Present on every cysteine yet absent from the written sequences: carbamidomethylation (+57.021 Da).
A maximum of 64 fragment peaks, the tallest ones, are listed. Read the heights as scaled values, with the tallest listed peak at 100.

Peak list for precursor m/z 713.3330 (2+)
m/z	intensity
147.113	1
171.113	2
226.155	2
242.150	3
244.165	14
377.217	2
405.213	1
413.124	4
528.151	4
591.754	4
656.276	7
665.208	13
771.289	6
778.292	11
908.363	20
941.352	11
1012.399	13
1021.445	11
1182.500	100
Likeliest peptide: GLAYLHDHCDPK (99%)
Modifications: only the fixed ones
Molecular formula: C62H92N18O19S
Calculated mass: 1424.6507 Da
Precursor error: +0.5 ppm
Precursor neutral mass: 1424.651 Da
Annotation: 147.113 -> y1 +K, 244.165 -> y2 +P, 656.276 -> y5 +HCD, 908.363 -> y7 +HD, 1021.445 -> y8 +L, 171.113 -> b2 +GL, 242.150 -> b3 +A, 405.213 -> b4 +Y, 1182.500 -> b10, 591.754 -> b10^2+, 226.155 -> y2-H2O, 377.217 -> a4, 413.124 -> internal-DHC, 528.151 -> internal-DHCD

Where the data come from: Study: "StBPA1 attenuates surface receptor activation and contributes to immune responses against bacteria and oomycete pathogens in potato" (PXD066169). Derived from Solanum tuberosum. Sample conditions: material: recombinant protein (GST-StBPA) in vitro kinase reaction; treatment: MBP-StBAK1 kinase domain. The digesting enzyme was trypsin. Tandem mass spectra were obtained on Q Exactive.